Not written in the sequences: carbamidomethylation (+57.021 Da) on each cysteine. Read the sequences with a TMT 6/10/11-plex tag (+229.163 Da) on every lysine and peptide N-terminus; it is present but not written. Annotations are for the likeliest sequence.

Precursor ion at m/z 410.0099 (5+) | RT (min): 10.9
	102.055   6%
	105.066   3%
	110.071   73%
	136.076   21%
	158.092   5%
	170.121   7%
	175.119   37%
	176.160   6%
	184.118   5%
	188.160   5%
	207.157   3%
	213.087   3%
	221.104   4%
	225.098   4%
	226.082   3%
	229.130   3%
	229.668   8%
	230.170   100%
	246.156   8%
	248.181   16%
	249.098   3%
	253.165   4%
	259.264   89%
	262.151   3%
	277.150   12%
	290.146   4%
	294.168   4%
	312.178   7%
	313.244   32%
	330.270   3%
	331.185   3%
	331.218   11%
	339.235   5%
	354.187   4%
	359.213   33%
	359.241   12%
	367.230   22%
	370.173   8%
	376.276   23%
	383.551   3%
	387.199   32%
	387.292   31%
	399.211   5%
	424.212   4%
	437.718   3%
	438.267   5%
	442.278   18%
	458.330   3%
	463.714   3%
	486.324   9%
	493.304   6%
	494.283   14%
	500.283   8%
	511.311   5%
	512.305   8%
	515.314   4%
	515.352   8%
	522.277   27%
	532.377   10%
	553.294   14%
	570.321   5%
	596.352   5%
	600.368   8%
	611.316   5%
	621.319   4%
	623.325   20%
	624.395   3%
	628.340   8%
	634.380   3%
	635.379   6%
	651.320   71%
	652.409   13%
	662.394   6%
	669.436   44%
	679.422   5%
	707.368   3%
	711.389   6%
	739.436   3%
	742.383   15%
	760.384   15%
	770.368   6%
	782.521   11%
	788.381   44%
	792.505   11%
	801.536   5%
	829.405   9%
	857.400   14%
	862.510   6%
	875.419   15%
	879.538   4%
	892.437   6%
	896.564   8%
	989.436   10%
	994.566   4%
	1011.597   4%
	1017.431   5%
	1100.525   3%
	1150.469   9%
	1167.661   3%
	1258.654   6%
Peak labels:
m/z 376.28: y1 +K
m/z 532.38: y2 +R
m/z 669.44: y3 +H
m/z 782.52: y4 +L
m/z 896.56: y5 +N
m/z 1011.60: y6 +D
m/z 1258.65: y8 +SC
m/z 359.21: b1 +E
m/z 522.28: b2 +Y
m/z 651.32: b3 +E
m/z 788.38: b4 +H
m/z 875.42: b5 +S
m/z 1150.47: b7 +CD
m/z 515.35: y2-NH3
m/z 652.41: y3-NH3
m/z 879.54: y5-NH3
m/z 994.57: y6-NH3
m/z 621.32: y8-NH3 2+
m/z 770.37: b4-H2O
m/z 857.40: b5-H2O
m/z 1017.43: b6-H2O
m/z 331.22: a1
m/z 494.28: a2
m/z 623.33: a3
m/z 760.38: a4
m/z 102.06: imm(E)
m/z 110.07: imm(H)
m/z 136.08: imm(Y)
m/z 230.17: intact tag
Hits:
1. EYEHSCDNLHRK, 99%
PTMs: only the fixed ones | Formula: C81[13C]8H138N24[15N]2O27S | Cleavages seen: 11 of 11 | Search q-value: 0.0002 | Species: Bacillus subtilis | Measured neutral mass: 2045.013 Da | Order taken from the database: none

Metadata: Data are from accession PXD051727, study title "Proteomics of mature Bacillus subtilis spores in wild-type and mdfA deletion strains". The biological source of the sample is Bacillus subtilis PY79. Sample conditions: strain: PY79; material: mature spores; extract: high pH reversed-phase peptide fraction; fraction: 2. The protein sample was treated with trypsin for digestion. Spectrometer: Orbitrap Fusion.